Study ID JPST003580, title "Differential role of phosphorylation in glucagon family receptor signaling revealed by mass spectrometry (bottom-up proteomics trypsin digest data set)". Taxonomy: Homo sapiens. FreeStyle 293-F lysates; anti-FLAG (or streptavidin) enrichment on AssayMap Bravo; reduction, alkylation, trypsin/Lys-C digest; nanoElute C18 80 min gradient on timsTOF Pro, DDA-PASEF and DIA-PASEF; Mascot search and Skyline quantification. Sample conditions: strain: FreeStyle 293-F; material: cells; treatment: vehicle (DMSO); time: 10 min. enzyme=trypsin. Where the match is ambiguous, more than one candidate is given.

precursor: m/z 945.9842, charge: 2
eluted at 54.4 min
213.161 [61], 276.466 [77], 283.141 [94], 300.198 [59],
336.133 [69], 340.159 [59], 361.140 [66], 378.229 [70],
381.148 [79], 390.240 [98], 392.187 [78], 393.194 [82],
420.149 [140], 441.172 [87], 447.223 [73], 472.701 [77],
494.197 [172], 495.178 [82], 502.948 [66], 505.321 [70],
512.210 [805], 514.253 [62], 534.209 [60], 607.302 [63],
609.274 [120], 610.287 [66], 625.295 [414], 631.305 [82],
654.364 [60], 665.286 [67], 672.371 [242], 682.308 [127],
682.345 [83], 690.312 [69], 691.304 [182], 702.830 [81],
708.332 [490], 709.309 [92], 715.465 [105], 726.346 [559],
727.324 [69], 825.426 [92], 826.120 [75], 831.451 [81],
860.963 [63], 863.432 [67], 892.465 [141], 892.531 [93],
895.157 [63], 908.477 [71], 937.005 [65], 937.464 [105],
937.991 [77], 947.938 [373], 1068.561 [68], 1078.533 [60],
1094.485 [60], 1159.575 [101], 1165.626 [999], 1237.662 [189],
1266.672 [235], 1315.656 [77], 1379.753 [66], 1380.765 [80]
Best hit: (cam)-DGPNALTPPPTTPEWIK (0.35)
Peak annotations:
- int(PNA), 283.141
- int(GPNA), 340.159
- b4, 441.172
- b5-H2O, 494.197
- b5-NH3, 495.178
- b5, 512.210
- b6, 625.295
- y5-H2O, 654.364
- y5, 672.371
- b7-H2O, 708.332
- b7-NH3, 709.309
- b7, 726.346
- y15^2, 831.451
- p-NH3^2, 937.464
- y9, 1068.561
- y10, 1165.626
- y11, 1266.672
- y12, 1379.753
- y12+i, 1380.765